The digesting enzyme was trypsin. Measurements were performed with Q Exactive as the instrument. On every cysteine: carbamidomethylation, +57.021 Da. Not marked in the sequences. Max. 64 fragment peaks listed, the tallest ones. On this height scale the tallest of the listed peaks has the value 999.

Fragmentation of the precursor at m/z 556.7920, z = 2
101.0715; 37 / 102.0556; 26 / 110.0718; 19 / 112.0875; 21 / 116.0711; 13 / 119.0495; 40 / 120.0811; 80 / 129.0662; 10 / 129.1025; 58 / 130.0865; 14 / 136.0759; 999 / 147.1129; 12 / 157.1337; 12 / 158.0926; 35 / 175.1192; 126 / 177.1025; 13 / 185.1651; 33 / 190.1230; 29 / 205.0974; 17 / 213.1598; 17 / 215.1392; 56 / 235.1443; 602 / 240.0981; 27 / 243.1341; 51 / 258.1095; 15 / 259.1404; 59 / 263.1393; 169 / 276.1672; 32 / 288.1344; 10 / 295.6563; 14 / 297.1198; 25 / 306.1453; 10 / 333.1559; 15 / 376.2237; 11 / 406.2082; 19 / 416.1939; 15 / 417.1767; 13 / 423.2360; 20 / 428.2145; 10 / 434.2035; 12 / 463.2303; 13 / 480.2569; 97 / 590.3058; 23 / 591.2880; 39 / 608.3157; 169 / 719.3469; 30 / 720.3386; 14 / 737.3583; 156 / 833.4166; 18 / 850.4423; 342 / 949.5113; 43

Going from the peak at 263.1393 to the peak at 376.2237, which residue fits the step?
A difference of 113.0844 is observed; it matches leucine or isoleucine (L/I), residue mass 113.0841.

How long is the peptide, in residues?
Peptide length = 9 residues.

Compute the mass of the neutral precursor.
Taking the proton mass 1.00728 off the m/z and then multiplying by 2 gives 1111.569 Da.

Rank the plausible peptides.
YVLEQGFTR, probability 99%

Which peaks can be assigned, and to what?
  101.0715 imm(Q)
  102.0556 imm(E)
  112.0875 imm(R-NH3)
  120.0811 imm(F)
  136.0759 imm(Y)
  158.0926 y1-NH3
  175.1192 y1
  177.1025 internal-GF-CO
  185.1651 internal-VL-CO
  205.0974 internal-GF
  213.1598 internal-VL
  215.1392 internal-LE-CO
  235.1443 a2
  240.0981 internal-EQ-H2O
  243.1341 internal-LE
  258.1095 internal-EQ
  259.1404 y2-NH3
  263.1393 b2
  276.1672 y2
  288.1344 internal-GFT-H2O
  295.6563 y5-H2O 2+
  306.1453 internal-GFT
  333.1559 internal-QGF
  376.2237 b3
  406.2082 y3-NH3
  423.2360 y3
  428.2145 internal-LEQG
  434.2035 internal-QGFT
  463.2303 y4-NH3
  480.2569 y4
  590.3058 y5-H2O
  591.2880 y5-NH3
  608.3157 y5
  719.3469 y6-H2O
  720.3386 y6-NH3
  737.3583 y6
  833.4166 y7-NH3
  850.4423 y7
  949.5113 y8